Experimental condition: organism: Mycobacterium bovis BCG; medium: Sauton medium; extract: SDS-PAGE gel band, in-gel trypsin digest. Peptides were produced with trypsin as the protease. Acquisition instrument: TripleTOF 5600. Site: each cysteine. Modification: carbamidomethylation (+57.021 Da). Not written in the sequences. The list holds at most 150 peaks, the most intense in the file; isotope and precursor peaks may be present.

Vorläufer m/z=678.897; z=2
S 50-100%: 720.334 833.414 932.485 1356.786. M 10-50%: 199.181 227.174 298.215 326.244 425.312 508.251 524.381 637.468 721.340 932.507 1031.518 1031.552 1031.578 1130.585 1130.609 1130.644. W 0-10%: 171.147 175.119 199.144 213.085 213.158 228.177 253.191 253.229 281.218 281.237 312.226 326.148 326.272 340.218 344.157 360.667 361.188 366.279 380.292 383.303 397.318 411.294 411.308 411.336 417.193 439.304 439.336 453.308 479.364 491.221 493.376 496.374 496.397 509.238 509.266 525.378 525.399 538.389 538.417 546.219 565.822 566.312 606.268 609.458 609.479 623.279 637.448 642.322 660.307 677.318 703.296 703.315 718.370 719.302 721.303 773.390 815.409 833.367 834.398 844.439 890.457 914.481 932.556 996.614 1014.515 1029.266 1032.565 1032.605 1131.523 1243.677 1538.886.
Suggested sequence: LIVVVLPDFGER [0.99]
Elemental formula: C64H105N15O17
Theoretical neutral mass: 1355.7813 Da
Observed mass: 1355.779 Da
Peak assignments: 720.334: y_6; 1356.786: prec; 833.414: y_7; 932.485: y_8; 1031.552: y_9; 227.174: b_2; 508.251: y_4; 326.244: b_3; 524.381: b_5; 425.312: b_4; 637.468: b_6; 199.181: a_2; 1130.609: y_10; 721.340: y_6 iso1; 298.215: internal VVV; 411.294: internal IVVV; 312.226: internal IVV; 397.318: a_4; 565.822: y_10++; 199.144: internal VV; 491.221: y_4-NH3; 213.158: internal IV; 175.119: y_1; 623.279: y_5; 703.296: y_6-NH3; 815.409: y_7-H2O; 546.219: internal PDFGE; 996.614: b_9; 361.188: y_3; 360.667: y_6++; 344.157: y_3-NH3; 228.177: b_2 iso1; 1014.515: y_9-NH3; 914.481: y_8-H2O